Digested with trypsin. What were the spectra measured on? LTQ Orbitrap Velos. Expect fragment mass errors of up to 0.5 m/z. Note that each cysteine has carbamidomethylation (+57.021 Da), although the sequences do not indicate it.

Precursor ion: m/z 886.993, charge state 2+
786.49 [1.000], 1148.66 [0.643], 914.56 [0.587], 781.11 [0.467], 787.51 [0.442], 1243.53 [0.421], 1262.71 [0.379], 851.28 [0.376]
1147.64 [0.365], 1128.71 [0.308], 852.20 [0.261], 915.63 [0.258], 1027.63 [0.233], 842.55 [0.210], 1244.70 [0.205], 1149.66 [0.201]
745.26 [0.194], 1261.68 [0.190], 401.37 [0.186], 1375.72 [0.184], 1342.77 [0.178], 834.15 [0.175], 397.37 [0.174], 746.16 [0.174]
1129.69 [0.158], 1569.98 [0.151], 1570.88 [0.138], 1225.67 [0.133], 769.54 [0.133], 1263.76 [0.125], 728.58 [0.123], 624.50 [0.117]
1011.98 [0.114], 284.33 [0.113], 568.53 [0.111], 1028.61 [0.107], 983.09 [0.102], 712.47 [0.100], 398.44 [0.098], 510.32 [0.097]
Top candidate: VLAFVDTIKPEQIDGK (confidence 99%)
Modifications: none | Matched intensity: 50% | Residues whose order the peaks leave open: V1-L2, P10-D14, G15-K16
Annotation:
- 786.49: y7
- 914.56: y8
- 1027.63: y9
- 1128.71: y10
- 1243.53: y11
- 1342.77: y12
- 781.11: y14²⁺
- 284.33: b3
- 1569.98: b14
- 1225.67: y11-H2O
- 787.51: y7 isotope
- 915.63: y8 isotope
- 1028.61: y9 isotope
- 1129.69: y10 isotope
- 1244.70: y11 isotope
- 1570.88: b14 isotope